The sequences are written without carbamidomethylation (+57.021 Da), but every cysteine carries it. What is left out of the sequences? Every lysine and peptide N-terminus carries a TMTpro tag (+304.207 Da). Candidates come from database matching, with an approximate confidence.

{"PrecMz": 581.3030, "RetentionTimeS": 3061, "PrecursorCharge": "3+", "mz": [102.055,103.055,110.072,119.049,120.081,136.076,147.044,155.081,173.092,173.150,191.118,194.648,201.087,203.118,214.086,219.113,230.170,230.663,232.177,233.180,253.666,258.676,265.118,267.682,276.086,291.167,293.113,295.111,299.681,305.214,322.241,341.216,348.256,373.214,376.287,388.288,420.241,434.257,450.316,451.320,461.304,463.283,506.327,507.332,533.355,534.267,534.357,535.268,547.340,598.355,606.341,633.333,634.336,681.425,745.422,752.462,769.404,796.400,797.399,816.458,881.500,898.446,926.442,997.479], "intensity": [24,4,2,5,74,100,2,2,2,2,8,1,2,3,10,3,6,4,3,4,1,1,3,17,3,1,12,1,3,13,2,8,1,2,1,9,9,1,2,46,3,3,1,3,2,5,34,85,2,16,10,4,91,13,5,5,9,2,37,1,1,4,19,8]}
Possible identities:
1. DDVYEAFM(ox)K [99%]
PTMs: oxidation on M8; Mass error: -1.0 ppm; Cleavages seen: 8 of 8; Protein match: WW domain-binding protein 11 (WBP11, Q9Y2W2); Species: Homo sapiens; Order not shown by the fragments: none
What each peak is: 102.06: Imm-E, 120.08: Imm-F, 136.08: Imm-Y, 173.09: int(EA-CO), 191.12: int(AF-CO), 201.09: int(EA), 219.11: int(AF), 265.12: int(YE-CO), 267.68: y(2)-CH4SO²⁺, 291.17: y(2)-NH3²⁺, 293.11: int(YE), 295.11: int(FM(ox)), 299.68: y(2)²⁺, 305.21: tag ion, 341.22: y(3)-CH4SO²⁺, 373.21: y(3)²⁺, 420.24: b(1), 451.32: y(1), 534.36: y(2)-CH4SO, 535.27: b(2), 598.36: y(2), 606.34: a(3), 634.34: b(3), 681.43: y(3)-CH4SO, 745.42: y(3), 752.46: y(4)-CH4SO, 769.40: a(4), 797.40: b(4), 816.46: y(4), 881.50: y(5)-CH4SO, 898.45: a(5), 926.44: b(5), 997.48: b(6)

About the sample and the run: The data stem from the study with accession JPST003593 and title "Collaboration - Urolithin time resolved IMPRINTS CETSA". The sample originates from Homo sapiens. Recorded for this sample: strain: HEK293; material: cells; fraction: 8. Digestion protease: trypsin. Fragmentation by HCD; spectra measured on Q Exactive.